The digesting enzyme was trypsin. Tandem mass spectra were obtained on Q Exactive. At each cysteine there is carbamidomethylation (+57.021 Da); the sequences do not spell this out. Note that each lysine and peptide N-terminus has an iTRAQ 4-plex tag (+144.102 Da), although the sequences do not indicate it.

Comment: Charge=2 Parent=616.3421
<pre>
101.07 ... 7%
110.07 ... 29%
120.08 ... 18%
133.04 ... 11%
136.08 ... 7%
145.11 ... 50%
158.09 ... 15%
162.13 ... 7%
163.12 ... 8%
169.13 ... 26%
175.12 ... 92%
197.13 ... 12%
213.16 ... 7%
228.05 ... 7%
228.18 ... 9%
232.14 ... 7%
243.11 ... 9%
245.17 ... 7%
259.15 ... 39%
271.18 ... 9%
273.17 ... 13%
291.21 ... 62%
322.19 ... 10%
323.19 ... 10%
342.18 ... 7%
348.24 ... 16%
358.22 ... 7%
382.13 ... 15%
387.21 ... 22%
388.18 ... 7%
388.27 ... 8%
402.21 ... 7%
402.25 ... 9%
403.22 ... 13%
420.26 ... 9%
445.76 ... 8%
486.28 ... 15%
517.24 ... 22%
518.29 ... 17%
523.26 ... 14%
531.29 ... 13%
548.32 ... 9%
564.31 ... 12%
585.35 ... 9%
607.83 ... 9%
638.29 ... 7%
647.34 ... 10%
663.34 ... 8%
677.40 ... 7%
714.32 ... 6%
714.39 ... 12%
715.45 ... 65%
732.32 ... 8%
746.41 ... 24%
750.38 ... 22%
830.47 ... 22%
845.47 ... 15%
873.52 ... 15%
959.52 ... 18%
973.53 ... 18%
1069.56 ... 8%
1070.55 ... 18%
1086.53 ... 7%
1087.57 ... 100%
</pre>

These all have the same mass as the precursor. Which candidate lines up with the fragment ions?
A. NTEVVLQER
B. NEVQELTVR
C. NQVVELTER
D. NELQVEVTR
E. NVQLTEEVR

The answer is NQVVELTER, option C. In terms of matched b and y ions, the counts are 3 for A, 3 for B, 11 for C, 3 for D and 6 for E.

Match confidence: 99%
Peak identities:
- y1, 175.12
- y4, 518.29
- y5, 647.34
- y6, 746.41
- y7, 845.47
- y8, 973.53
- b1, 259.15
- b2, 387.21
- b3, 486.28
- b4, 585.35
- b5, 714.39
- y1-NH3, 158.09
- y3-NH3, 388.18
- precursor-NH3^2, 607.83
- imm. Q, 101.07
- cleaved tag, 145.11